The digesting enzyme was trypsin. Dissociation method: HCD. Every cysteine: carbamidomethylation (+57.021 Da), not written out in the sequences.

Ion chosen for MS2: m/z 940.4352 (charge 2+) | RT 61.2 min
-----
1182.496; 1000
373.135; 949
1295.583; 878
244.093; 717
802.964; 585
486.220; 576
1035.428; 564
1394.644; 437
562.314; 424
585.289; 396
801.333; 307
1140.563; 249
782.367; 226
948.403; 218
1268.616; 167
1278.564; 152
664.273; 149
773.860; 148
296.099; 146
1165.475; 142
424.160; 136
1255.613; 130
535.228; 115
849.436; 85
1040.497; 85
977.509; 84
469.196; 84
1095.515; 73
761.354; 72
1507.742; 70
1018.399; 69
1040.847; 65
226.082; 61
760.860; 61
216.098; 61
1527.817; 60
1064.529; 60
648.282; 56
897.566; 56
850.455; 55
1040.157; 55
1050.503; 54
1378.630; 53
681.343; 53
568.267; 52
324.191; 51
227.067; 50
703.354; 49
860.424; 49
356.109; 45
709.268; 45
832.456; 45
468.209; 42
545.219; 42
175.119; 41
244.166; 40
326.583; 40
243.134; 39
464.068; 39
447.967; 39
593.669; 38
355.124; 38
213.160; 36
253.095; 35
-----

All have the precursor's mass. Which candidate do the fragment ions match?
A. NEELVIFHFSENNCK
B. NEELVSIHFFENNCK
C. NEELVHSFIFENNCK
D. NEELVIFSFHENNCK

D; NEELVIFSFHENNCK.

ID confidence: 99%
What each peak is: 535.228 y4; 664.273 y5; 801.333 y6; 948.403 y7; 1035.428 y8; 1182.496 y9; 1295.583 y10; 1394.644 y11; 1507.742 y12; 244.093 b2; 373.135 b3; 486.220 b4; 585.289 b5; 1018.399 y8-NH3; 1165.475 y9-NH3; 1278.564 y10-NH3; 226.082 b2-H2O; 227.067 b2-NH3; 355.124 b3-H2O; 356.109 b3-NH3; 468.209 b4-H2O; 469.196 b4-NH3; 568.267 b5-NH3; 681.343 b6-NH3; 216.098 a2; 213.160 int LV; 243.134 int EL